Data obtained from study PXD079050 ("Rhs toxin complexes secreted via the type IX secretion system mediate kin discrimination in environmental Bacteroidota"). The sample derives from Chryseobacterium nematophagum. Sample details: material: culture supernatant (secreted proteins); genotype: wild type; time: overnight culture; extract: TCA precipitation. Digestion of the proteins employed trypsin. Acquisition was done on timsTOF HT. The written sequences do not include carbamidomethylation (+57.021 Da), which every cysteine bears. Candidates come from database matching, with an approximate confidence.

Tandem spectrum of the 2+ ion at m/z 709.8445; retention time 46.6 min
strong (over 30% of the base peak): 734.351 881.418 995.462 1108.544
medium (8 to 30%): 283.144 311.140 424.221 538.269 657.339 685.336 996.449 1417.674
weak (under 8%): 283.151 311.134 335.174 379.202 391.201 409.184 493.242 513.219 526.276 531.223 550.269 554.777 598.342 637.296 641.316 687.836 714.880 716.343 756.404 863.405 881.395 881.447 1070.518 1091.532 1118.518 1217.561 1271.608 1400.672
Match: FYINFPSNTMGK (confidence 99%)
Elemental formula: C66H95N15O18S
Precursor error: +3.1 ppm
Cleavages seen: 8 of 11
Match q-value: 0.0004
Species: Chryseobacterium nematophagum
Observed mass: 1417.674 Da
Specificity: one end was not made by the enzyme
Peak assignments: y3 at 335.174 | y5 at 550.269 | y6 at 637.296 | y7 at 734.351 | y8 at 881.418 | y9 at 995.462 | y10 at 1108.544 | y10²⁺ at 554.777 | y11 at 1271.608 | b2 at 311.140 | b3 at 424.221 | b4 at 538.269 | b5 at 685.336 | y7-H2O at 716.343 | y8-H2O at 863.405 | y10-NH3 at 1091.532 | a2 at 283.144 | a5 at 657.339 | internal YIN at 391.201 | internal PSNTM at 531.223